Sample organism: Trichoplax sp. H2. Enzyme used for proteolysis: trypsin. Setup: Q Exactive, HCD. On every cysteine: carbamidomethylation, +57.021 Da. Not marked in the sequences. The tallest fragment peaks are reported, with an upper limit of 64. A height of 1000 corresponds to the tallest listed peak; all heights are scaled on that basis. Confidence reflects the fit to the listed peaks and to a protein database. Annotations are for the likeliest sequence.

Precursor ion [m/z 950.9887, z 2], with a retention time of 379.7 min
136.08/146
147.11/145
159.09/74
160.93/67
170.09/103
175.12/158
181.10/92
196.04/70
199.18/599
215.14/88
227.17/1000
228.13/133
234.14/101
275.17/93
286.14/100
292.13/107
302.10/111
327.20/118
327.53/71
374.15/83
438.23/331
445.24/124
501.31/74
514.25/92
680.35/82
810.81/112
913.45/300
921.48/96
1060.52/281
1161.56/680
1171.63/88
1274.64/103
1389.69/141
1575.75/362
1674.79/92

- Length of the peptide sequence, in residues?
  Length: 16 residues.

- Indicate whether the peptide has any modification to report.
  The answer is no.

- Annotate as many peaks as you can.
  y1 +K (147.11), y2 +Q (275.17), y3 +Y (438.23), y7 (913.45), y8 +F (1060.52), y9 +T (1161.56), y10 +I (1274.64), y11 +D (1389.69), y13 +GE (1575.75), y14 +V (1674.79), b2 +IL (227.17), a2 (199.18), int. IT (215.14), int. VGE (286.14), int. YQ (292.13), int. GED (302.10), imm Y (136.08)

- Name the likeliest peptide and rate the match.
  ILVGEDITFTCTIYQK
Posterior probability: 0.99